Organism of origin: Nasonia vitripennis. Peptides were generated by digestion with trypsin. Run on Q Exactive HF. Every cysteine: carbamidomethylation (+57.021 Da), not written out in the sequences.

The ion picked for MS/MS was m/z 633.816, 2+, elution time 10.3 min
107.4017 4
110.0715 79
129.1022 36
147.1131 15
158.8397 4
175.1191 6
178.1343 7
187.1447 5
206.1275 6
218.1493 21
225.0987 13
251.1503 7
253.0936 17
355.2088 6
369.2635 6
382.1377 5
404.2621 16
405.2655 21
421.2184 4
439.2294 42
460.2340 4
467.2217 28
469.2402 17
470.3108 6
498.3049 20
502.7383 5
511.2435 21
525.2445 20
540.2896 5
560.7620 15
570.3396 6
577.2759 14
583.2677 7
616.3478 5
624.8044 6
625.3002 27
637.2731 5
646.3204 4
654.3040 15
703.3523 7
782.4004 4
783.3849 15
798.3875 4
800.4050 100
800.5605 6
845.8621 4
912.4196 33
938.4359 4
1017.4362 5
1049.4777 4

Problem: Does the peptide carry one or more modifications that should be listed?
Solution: The answer is no.

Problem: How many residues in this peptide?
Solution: The peptide has 11 residues.

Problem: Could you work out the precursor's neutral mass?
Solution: Neutral mass = 2 × (m/z − 1.00728) = 1265.617 Da.

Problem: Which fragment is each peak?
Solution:
147.1131,y1 +K
218.1493,y2 +A
355.2088,y3 +H
540.2896,y5 +AN
703.3523,y6 +Y
800.4050,y7 +P
469.2402,y8++ +H
577.2759,y10++ +TD
467.2217,b4
798.3875,b7 +PYA
912.4196,b8 +N
1049.4777,b9 +H
525.2445,b9++
560.7620,b10++ +A
129.1022,y1-H2O
783.3849,y7-NH3
187.1447,a2
439.2294,a4
624.8044,p-H2O++
625.3002,p-NH3++
225.0987,int DH-CO
253.0936,int DH
654.3040,int PYANHA
110.0715,imm. H

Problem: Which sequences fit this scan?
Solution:
1. LTDHPYANHAK (almost certain)

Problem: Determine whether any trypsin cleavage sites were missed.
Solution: There are none.

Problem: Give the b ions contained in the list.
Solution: b4, b7, b8, b9 and b10.

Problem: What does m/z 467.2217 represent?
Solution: You are looking at b4 at m/z 467.2217, which corresponds to the first 4 residues (LTDH), charge 1+.

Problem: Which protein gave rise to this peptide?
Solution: Small ribosomal subunit protein uS9m (A0A7M7LM20), residues 231 to 241.